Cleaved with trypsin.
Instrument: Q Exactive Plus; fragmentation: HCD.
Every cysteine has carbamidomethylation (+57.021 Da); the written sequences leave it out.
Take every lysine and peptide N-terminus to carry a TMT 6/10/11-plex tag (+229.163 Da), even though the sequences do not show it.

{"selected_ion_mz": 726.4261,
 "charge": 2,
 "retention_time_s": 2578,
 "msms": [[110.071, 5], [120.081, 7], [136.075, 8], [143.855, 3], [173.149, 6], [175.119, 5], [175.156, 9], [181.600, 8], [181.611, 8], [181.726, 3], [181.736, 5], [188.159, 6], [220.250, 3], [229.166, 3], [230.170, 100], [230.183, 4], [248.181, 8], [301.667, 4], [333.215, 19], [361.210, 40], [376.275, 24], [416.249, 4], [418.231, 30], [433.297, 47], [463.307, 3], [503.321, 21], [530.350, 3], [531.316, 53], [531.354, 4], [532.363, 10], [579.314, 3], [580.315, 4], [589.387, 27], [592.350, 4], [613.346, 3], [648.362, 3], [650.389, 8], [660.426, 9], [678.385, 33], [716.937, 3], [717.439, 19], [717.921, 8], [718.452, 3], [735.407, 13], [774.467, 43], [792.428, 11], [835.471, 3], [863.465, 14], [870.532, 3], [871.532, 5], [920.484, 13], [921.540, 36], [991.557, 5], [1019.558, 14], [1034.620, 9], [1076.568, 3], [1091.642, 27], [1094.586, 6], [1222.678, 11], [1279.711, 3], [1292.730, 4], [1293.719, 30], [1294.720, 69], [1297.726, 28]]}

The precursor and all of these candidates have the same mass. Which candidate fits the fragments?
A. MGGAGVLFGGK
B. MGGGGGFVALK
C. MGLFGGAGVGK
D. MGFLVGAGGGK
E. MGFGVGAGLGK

Result: C, MGLFGGAGVGK.

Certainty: 0.99
Peak annotations: 120.081 is imm. F; 230.170 is whole tag; 333.215 is a1; 361.210 is b1; 376.275 is y1; 418.231 is b2; 433.297 is y2; 503.321 is a3; 531.316 is b3; 532.363 is y3; 589.387 is y4; 650.389 is a4; 660.426 is y5; 678.385 is b4; 717.439 is y6; 735.407 is b5; 774.467 is y7; 792.428 is b6; 835.471 is a7; 863.465 is b7; 920.484 is b8; 921.540 is y8; 991.557 is a9; 1019.558 is b9; 1034.620 is y9; 1076.568 is b10; 1091.642 is y10